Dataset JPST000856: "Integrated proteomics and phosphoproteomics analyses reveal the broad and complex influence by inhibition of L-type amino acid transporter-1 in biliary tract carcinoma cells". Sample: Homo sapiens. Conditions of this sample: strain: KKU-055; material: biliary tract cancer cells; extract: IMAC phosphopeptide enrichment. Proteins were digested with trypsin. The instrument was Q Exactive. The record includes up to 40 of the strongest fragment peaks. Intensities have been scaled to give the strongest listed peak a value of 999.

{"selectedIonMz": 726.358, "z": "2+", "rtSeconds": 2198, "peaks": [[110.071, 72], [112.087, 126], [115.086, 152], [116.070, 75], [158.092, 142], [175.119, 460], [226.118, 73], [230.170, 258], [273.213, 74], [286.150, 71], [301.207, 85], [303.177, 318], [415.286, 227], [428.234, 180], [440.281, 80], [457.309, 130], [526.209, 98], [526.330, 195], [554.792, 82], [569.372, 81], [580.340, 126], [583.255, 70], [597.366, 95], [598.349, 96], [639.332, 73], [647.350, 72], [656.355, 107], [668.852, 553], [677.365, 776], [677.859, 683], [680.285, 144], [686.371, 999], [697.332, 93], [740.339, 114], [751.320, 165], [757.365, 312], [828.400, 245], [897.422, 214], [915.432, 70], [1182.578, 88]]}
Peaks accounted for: y1+ +R = 175.119; y3+ +GA = 303.177; y7+ = 757.365; y8+ +A = 828.400; b1+ +[TMT6plex]-A = 301.207; b2+ +R = 457.309; y1-NH3+ = 158.092; y3-NH3+ = 286.150; y7-NH3+ = 740.339; y9-H3PO4+ = 897.422; b2-NH3+ = 440.281; b3-H3PO4+ = 526.330; b4-H3PO4+ = 597.366; b9-H3PO4++ = 554.792; a1+ = 273.213; prec-H3PO4++ = 677.365; int(PPMEGA) = 583.255; Imm-R-NH3 = 112.087; whole tag = 230.170
Candidate peptides:
  [TMT6plex]-ARS[Phospho]APPMEGAR (high, 99%)
Elemental formula: C54[13C]4H100N18[15N]O20PS; Calculated mass: 1450.6955 Da; Explained intensity: 48%; Protein: Prostate tumor-overexpressed gene 1 protein (PTOV1, Q86YD1); Protein positions: 51-61